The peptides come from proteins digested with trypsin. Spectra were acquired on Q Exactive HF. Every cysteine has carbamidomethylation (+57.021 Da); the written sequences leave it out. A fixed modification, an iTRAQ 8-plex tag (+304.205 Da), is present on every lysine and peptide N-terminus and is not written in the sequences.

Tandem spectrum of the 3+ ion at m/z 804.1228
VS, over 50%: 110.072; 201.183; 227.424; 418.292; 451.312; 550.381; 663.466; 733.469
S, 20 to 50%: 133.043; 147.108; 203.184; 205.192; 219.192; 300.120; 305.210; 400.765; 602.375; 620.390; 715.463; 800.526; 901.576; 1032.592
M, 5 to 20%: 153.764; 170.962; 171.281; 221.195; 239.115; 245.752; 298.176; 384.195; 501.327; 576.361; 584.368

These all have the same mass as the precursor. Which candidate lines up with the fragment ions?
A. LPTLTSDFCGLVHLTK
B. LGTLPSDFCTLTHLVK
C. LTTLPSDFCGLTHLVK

LTTLPSDFCGLTHLVK, listed as C. Matched b and y ions stand at 4 for A, 8 for B and 10 for C.

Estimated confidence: high
Annotated peaks: imm(H) at 110.07 | imm(C(cam)) at 133.04 | int LPS at 298.18 | whole tag at 305.21 | y4^2+ at 400.77 | b1 at 418.29 | y1 at 451.31 | b2-H2O at 501.33 | y2 at 550.38 | b3-H2O at 602.38 | b3 at 620.39 | y3 at 663.47 | b4-H2O at 715.46 | b4 at 733.47 | y4 at 800.53 | y5 at 901.58 | b7 at 1032.59